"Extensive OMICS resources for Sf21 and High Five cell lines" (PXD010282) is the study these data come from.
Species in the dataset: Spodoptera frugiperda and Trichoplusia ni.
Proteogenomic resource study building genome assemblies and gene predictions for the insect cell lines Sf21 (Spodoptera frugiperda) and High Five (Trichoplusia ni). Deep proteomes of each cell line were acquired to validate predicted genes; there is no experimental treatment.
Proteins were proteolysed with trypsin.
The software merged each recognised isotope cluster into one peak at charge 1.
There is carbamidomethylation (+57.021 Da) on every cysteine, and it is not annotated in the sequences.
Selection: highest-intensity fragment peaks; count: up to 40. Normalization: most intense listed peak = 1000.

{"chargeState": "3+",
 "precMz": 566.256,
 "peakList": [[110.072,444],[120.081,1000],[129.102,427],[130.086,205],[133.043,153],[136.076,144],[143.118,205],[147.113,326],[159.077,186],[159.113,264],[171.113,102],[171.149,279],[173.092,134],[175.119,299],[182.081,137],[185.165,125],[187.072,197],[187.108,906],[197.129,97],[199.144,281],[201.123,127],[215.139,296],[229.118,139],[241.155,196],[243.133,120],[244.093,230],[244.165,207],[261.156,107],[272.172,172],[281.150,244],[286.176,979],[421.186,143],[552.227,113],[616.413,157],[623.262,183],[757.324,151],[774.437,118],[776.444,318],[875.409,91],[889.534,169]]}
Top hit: FAEHSNAFAVAMCNK
Confidence in the match: 90%
PTMs: only the fixed ones
Elemental formula: C73H109N21O22S2
Cleavages seen: 6 of 14
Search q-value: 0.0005
Residues the ladder does not order: F1-A7, F8-V10
Annotated peaks: Imm-F at 120.081, Imm-H at 110.072, y1-H2O at 129.102, y1 at 147.113, y1-NH3 at 130.086, y5 at 623.262, Imm-C(cam) at 133.043, b7 at 757.324, y3 at 421.186, y4 at 552.227, y2 at 261.156